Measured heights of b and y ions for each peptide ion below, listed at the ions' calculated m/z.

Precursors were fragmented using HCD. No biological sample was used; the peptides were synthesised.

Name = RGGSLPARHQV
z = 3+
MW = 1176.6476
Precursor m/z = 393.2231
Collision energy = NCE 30
118.09:6 y1
246.14:2 y2
271.15:4 b3
354.20:29 y6++
358.18:100 b4
383.20:4 y3
398.23:53 b8++
466.76:59 b9++
471.27:44 b5
511.28:2 y10++
530.79:15 b10++
539.30:5 y4
610.34:18 y5
639.36:3 b7
707.39:55 y6
795.46:6 b8

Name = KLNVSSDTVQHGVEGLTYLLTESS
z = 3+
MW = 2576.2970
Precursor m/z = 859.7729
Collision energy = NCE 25
106.05:4 y1
193.08:25 y2
322.12:12 y3
423.17:24 y4
536.26:12 y5
605.31:3 b11++
633.83:3 b12++
649.34:6 y6
683.36:9 b13++
744.39:1 b7
747.88:6 b14++
776.39:6 b15++
832.93:24 b16++
845.44:3 b8
883.46:40 b17++
964.99:78 b18++
1021.53:100 b19++
1078.07:66 b20++
1128.60:25 b21++
1193.12:12 b22++

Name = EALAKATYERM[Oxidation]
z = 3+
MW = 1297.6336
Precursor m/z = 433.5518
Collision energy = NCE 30
166.05:22 y1
201.09:11 b2
307.63:15 y4++
322.15:27 y2
451.20:97 y3
457.72:68 y7++
493.24:100 y8++
549.78:39 y9++
585.30:13 y10++
614.26:80 y4
715.31:53 y5
786.35:90 y6
914.44:9 y7

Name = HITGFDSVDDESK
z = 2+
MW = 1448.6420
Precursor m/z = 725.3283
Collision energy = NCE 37
147.11:14 y1
234.14:40 y2
251.15:100 b2
352.20:7 b3
363.19:13 y3
409.22:3 b4
478.21:28 y4
544.24:1 b10++
556.29:4 b5
593.24:32 y5
671.31:7 b6
692.31:8 y6
758.35:7 b7
779.34:20 y7
857.42:2 b8
894.37:9 y8
972.44:3 b9
1041.44:4 y9
1087.47:5 b10
1098.46:10 y10
1199.51:33 y11
1216.51:2 b11
1312.59:5 y12

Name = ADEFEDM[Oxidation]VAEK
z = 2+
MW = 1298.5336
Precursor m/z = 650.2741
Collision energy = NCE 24
147.11:35 y1
187.07:100 b2
276.16:34 y2
316.11:95 b3
347.19:44 y3
446.26:19 y4
463.18:22 b4
492.72:7 y8++
557.24:5 y9++
592.22:8 b5
593.30:14 y5
708.32:45 y6
837.37:66 y7
854.29:8 b7
984.43:41 y8
1113.48:9 y9
1228.50:5 y10